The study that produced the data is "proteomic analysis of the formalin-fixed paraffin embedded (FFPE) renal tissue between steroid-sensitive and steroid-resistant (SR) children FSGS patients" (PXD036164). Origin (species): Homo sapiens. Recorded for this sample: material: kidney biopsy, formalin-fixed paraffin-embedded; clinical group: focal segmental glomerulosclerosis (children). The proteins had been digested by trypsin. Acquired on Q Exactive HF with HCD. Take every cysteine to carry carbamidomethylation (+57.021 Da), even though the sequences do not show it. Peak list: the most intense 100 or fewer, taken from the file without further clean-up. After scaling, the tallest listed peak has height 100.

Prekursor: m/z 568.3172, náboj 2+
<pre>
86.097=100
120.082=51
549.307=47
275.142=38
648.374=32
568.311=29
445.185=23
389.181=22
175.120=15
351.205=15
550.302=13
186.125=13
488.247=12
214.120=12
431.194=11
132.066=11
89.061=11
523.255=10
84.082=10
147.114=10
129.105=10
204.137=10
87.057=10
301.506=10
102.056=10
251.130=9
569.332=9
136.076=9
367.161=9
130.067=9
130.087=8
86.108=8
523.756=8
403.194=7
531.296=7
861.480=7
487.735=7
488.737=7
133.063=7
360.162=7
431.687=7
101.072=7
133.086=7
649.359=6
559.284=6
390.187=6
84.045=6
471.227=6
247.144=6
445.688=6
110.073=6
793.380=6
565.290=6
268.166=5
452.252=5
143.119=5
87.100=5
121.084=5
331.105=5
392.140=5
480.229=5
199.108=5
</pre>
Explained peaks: 84.082 imm K-NH3 | 87.057 imm N | 120.082 imm F | 121.084 imm F M+1 | 130.087 y(1)-NH3 | 147.114 y(1) | 186.125 y(2)-H2O | 204.137 y(2) | 247.144 a(2) | 275.142 b(2) | 351.205 y(3) | 389.181 b(3) | 390.187 b(3) M+1 | 452.252 y(4) | 471.227 b(4)-NH3 | 488.247 b(4) | 531.296 y(5)-H2O | 549.307 y(5) | 568.311 p 2+ | 648.374 y(6) | 861.480 y(8)
Candidate: [Formyl]-FVNVVPTFGK
Chance of being right: 0.85
Lower-ranked matches: another sequence or form, 0.15
Mods: formylation on the N-terminus
Theoretical neutral mass: 1134.6073 Da
Mass error: +11.0 ppm
Bond coverage: 8 of 9
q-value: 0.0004
Source protein: Ubiquitin-like FUBI-ribosomal protein eS30 fusion protein (FAU, P62861)
Location: 116-125
Organism: Homo sapiens
Observed mass: 1134.620 Da
Residues whose order the peaks leave open: F1-V2